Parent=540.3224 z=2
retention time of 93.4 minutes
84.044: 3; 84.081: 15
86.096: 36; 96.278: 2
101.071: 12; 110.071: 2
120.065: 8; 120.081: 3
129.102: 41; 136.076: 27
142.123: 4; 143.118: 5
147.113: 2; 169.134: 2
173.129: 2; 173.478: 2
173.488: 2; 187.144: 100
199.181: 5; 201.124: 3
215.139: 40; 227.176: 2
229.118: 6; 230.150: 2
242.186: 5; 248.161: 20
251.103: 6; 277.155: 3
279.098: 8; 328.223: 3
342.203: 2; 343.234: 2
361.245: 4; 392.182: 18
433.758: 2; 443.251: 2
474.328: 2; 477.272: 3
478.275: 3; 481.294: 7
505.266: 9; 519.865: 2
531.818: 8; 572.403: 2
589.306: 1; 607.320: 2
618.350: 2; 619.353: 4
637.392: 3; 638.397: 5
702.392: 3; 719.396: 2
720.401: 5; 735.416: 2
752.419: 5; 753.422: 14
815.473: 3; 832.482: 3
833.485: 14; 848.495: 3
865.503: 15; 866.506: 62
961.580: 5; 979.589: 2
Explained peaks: y1 +T = 120.065; y2 +K = 248.161; y3 +I = 361.245; y4 +L = 474.328; y5 +Y = 637.392; y6 +D = 752.419; y7 +L = 865.503; b2 +TL = 215.139; b3 +L = 328.223; b4 +D = 443.251; b6 +YL = 719.396; b7 +I = 832.482; y2-H2O = 230.150; y3-H2O = 343.234; a2 = 187.144; internal LL-CO = 199.181; internal LD-CO = 201.124; internal LL = 227.176; internal LD = 229.118; internal IK = 242.186; internal DY-CO = 251.103; internal YL = 277.155; internal DY = 279.098; internal LLD = 342.203; internal LDY = 392.182; internal LLDY = 505.266; K-NH3 immonium = 84.081; L/I immonium = 86.096; Y immonium = 136.076
Plausible peptides:
1. TLLDYLIKT, 0.50
2. TLLDYLLKT, 0.50

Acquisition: The sample was taken from Homo sapiens. Sample details: run type: fraction series; strain: SK-N-MC expressing HLA-A*02:01; material: cells; health: Ewing sarcoma; treatment: interferon gamma; dose: 100 IU/mL; time: 24 h; extract: HLA class I peptides (bb7.2 immunoprecipitation); fraction: 4. No protease was added before measurement. These are HCD spectra acquired on Orbitrap Fusion.